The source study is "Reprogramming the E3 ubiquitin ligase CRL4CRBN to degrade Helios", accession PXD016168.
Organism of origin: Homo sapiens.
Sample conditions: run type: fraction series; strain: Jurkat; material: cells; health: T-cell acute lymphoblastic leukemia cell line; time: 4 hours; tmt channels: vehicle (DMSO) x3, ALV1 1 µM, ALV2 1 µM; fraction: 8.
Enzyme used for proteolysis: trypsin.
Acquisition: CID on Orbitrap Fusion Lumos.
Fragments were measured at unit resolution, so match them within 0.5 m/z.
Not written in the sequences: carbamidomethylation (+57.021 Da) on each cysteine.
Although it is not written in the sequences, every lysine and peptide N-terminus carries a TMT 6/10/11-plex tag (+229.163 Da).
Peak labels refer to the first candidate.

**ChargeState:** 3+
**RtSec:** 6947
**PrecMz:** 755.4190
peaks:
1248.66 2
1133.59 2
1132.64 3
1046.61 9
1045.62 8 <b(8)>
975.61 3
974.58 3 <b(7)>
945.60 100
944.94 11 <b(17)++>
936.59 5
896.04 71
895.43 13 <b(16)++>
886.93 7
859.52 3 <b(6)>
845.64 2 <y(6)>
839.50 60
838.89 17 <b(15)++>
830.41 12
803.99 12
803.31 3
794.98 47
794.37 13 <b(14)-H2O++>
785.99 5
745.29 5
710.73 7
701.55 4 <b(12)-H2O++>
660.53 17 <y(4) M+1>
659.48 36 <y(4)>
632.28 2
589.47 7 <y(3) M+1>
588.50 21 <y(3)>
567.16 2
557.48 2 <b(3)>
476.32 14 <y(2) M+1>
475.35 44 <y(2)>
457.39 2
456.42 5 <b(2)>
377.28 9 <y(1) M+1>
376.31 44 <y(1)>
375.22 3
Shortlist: {"LITSNTDASDGDSVALVK": 0.99}
Modified residues: only the fixed ones
Error: +1.7 ppm
Cleavages seen: 10 of 17
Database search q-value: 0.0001
Taxon: Homo sapiens
Order taken from the database: L1-I2, S4-T6, S9-D12, S13-V14